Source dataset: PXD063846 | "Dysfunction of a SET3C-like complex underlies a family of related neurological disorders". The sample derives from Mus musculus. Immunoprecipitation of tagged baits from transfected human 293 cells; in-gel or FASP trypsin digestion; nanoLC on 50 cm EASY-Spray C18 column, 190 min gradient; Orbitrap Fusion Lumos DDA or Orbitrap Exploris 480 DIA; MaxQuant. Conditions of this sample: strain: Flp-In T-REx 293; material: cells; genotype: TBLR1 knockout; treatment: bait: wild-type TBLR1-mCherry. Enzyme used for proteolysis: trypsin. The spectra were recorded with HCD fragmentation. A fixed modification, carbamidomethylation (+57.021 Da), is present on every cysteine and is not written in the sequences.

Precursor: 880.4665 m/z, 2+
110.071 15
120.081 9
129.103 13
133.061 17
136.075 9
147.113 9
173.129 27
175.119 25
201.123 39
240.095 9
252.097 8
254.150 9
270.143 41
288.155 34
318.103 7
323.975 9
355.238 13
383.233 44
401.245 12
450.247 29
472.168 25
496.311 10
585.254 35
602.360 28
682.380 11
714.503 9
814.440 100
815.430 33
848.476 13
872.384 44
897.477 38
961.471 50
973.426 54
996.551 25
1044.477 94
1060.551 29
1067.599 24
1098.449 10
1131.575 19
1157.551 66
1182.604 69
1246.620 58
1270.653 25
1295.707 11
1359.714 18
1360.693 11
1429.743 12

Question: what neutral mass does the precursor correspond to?
1758.918 Da [(m/z − 1.00728) × 2].

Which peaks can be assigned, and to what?
a2: 173.129
y1: 175.119
b2: 201.123
b3-H2O: 270.143
b3: 288.155
b4-H2O: 383.233
b4: 401.245
b5-H2O: 496.311
y5: 602.360
b7-H2O: 682.380
y7: 814.440
y8-CH4SO: 897.477
y8: 961.471
y9-CH4SO: 996.551
y9: 1060.551
y10: 1131.575
y11-CH4SO: 1182.604
y11: 1246.620
y12: 1359.714

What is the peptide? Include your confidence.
{"SLSLIDAVM[+15.9949]PDVVQTR": "very strong"}

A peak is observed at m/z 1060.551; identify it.
Peak at m/z 1060.551, assigned y9: the last 9 residues (VMPDVVQTR), charge 1+.

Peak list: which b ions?
b2, b3 and b4.

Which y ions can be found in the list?
y1, y5, y7, y8, y9, y10, y11 and y12.

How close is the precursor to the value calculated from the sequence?
Theoretical m/z = 880.4666, thus error = -0.1 ppm.